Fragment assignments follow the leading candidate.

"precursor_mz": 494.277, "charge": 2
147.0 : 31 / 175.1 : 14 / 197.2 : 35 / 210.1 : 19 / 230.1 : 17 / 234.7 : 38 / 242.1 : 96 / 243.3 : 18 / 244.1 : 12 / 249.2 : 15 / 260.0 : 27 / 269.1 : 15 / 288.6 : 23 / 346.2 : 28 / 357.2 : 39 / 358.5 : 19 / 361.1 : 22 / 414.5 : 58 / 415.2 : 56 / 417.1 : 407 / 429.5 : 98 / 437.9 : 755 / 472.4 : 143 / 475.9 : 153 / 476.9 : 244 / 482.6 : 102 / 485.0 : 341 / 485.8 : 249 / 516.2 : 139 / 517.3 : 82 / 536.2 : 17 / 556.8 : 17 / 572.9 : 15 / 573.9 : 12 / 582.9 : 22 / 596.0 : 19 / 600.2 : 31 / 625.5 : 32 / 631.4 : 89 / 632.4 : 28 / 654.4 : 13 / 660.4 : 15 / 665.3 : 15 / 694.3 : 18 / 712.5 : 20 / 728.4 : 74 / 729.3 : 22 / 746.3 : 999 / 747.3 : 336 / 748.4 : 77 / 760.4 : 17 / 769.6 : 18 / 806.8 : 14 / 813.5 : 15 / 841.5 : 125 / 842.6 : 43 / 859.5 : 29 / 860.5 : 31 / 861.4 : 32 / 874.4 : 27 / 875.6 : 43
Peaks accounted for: y1 +K (147.0); y4 +QQL (516.2); y5 +D (631.4); y6 +D (746.3); y7 +K (874.4); y7 2+ (437.9); b2 +IK (242.1); b3 +D (357.2); b4 +D (472.4); b5 +Q (600.2); b7 +QL (841.5); prec-H2O 2+ (485.0); y5 M+1 (632.4); y6 M+1 (747.3); b7 M+1 (842.6)
Suggested sequence: IKDDQQLK
Confidence: 99%
PTMs: none; Explained intensity: 58%; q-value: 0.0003; Protein: Synaptotagmin-like protein 2 (SYTL2, Q9HCH5); Location: 40-47; Organism: Homo sapiens; Observed mass: 986.539 Da; Order not shown by the fragments: Q6-L7

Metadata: The sample originates from Homo sapiens. Sample conditions: strain: MCF-7; material: cells; extract: immunoprecipitate, in-gel trypsin digest. The digestion used trypsin. Fragment m/z values are accurate only to about 0.5.